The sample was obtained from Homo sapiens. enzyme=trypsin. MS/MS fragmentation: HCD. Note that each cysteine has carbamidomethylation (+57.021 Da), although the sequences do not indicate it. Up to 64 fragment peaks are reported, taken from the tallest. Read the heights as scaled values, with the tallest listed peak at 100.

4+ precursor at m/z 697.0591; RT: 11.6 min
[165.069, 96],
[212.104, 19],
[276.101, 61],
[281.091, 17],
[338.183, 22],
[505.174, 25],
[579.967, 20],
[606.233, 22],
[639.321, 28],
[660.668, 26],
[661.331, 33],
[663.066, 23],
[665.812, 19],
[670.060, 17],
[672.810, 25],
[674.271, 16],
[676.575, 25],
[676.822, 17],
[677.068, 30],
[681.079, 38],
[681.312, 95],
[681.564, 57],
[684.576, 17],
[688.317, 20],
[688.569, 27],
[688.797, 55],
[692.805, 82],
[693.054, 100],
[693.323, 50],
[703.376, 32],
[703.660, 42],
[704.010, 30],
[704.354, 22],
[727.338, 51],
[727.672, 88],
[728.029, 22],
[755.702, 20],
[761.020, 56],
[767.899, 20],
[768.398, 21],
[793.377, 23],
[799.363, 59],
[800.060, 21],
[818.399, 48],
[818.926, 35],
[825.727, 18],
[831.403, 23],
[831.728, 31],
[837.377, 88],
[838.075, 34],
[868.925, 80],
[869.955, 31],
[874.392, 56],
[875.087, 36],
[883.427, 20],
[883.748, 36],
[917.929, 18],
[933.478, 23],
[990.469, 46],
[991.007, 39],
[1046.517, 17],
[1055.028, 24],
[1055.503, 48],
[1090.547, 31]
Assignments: y5²⁺ 338.183, y13²⁺ 818.399, y14²⁺ 868.925, y16²⁺ 990.469, y17³⁺ 703.660, y18³⁺ 727.338, y19³⁺ 761.020, y20³⁺ 799.363, y21³⁺ 837.377, b2 276.101, b4 505.174, y7-NH3 874.392, b2-CH4SO 212.104, prec-NH3⁴⁺ 692.805, prec-NH3⁴⁺ iso1 693.054, y18³⁺ iso1 727.672
Proposed peptides: {"M[Oxidation]QNDTAENETTEKEEKSESRQER": "90%"}
Modified residues: oxidation on M1
Calculated monoisotopic mass: 2784.2104 Da
Intensity explained: 39%
Bonds covered: 9 of 22
Source protein: Caldesmon (CALD1, Q05682)
Protein positions: 137-159
Residues whose order the peaks leave open: M1-Q2, N8-E9, T11-E18, S19-R23